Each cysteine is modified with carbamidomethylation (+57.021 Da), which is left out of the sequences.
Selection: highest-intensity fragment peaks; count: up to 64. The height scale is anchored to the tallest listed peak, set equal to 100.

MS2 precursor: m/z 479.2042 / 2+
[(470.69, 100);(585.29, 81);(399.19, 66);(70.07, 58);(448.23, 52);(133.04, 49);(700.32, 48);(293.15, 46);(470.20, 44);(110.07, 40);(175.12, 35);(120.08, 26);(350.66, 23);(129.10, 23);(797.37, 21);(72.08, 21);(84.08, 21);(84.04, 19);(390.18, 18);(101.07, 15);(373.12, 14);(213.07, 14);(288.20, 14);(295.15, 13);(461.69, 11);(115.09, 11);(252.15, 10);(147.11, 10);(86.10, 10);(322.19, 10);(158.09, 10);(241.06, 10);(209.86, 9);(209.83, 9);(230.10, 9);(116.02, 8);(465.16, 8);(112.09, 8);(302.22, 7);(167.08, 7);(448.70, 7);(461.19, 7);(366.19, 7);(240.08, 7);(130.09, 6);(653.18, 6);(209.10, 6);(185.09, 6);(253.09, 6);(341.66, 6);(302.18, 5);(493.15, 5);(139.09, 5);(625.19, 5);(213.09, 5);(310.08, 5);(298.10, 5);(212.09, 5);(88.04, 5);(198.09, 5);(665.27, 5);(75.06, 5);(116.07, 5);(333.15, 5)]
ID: CPDHCLR
Posterior probability: 99%
Modified residues: only the fixed ones
Chemical formula: C37H60N14O12S2
Theoretical neutral mass: 956.3957 Da
Intensity explained: 69%
Backbone bonds with an ion: 6 of 6
Order not fixed by the main ion series: none
Ions assigned: 70.07 Imm-P; 86.10 Imm-L/I; 88.04 Imm-D; 110.07 Imm-H; 112.09 Imm-R-NH3; 133.04 a1; 158.09 y1-NH3; 175.12 y1; 185.09 internal PD-CO; 213.09 internal PD; 230.10 a2; 240.08 b2-H2O; 253.09 internal DH; 288.20 y2; 293.15 y4^2+; 298.10 internal HC; 341.66 y5-H2O^2+; 350.66 y5^2+; 373.12 b3; 390.18 y6-H2O^2+; 399.19 y6^2+; 448.23 y3; 470.20 precursor-H2O^2+; 470.69 precursor-NH3^2+; 585.29 y4; 700.32 y5; 797.37 y6

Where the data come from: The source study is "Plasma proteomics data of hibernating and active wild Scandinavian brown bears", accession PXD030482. Species sampled: Ursus arctos arctos. Experimental condition: material: blood plasma (EDTA); extract: 50K MWCO filter permeate. Proteins were cut into peptides with trypsin. How were the spectra acquired? On Q Exactive HF, using HCD.